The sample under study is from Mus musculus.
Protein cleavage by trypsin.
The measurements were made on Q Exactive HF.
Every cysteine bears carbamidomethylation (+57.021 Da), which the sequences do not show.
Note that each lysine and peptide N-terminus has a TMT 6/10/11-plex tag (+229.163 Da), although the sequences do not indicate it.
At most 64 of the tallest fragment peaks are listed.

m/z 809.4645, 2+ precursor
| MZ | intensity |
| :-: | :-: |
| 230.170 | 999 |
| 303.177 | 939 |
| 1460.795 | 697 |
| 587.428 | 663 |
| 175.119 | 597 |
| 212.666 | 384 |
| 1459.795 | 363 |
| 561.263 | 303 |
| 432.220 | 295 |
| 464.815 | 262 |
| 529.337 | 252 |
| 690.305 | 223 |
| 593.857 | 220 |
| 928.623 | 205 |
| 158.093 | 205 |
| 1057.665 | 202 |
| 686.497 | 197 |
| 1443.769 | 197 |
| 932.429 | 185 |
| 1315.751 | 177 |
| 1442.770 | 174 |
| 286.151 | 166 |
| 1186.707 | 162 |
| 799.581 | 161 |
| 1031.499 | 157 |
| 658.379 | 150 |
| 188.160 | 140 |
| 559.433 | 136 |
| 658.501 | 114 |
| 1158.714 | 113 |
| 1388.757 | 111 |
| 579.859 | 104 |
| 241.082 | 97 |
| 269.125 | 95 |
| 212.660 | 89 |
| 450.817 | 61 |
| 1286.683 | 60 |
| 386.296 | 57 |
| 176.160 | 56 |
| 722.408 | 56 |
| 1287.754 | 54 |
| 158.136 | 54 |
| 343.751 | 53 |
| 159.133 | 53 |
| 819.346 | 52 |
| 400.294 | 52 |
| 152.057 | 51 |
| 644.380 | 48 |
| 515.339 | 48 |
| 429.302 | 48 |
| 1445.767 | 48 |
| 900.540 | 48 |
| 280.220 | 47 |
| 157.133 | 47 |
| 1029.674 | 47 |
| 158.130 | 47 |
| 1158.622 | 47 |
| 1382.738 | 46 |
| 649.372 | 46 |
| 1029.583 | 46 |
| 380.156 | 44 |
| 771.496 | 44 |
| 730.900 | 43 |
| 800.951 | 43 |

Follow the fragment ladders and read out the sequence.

Precursor m/z = 809.4645, charge = 2+, neutral mass = 1616.914 Da.

The y ladder begins at 19.018 (water plus a proton) and is read from the C-terminus:
y1 175.119: +156.101 = R
y2 303.177: +128.058 = Q
y3 432.220: +129.043 = E
y4 561.263: +129.043 = E
y5 690.305: +129.042 = E
y6 819.346: +129.041 = E
y7 932.429: +113.083 = L/I
y8 1031.499: +99.070 = V
Gap between the last y ion and the whole peptide (MH+): 586.42 = K(+229.16) with the terminal +229.16

The b series goes from the N-terminus, and its starting value is a proton (1.007):
b1 587.428: +586.421 = K(+229.16) with the terminal +229.16
b2 686.497: +99.069 = V
b3 799.581: +113.084 = L/I
b4 928.623: +129.042 = E
b5 1057.665: +129.042 = E
b6 1186.707: +129.042 = E
b7 1315.751: +129.044 = E
From the final b ion to the whole peptide (MH+ minus water): 284.16 = a gap (could be Q + R, in either order)

The sequence assigned to this spectrum is KVLEEEEQR, and its computed mass is 1616.914 Da. Caveat: nothing in these steps tells L from I.

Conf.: near certain
Fragment assignments: 175.119 y1 +R, 303.177 y2 +Q, 432.220 y3 +E, 561.263 y4 +E, 690.305 y5 +E, 819.346 y6 +E, 932.429 y7 +L, 1031.499 y8 +V, 587.428 b1 +K, 686.497 b2 +V, 799.581 b3 +L, 928.623 b4 +E, 464.815 b4++, 1057.665 b5 +E, 529.337 b5++, 1186.707 b6 +E, 593.857 b6++, 1315.751 b7 +E, 658.379 b7++, 722.408 b8++ +Q, 158.093 y1-NH3, 286.151 y2-NH3, 649.372 b7-H2O++, 559.433 a1, 658.501 a2, 1029.674 a5, 1158.714 a6, 1287.754 a7, 800.951 precursor-NH3++, 230.170 tag ion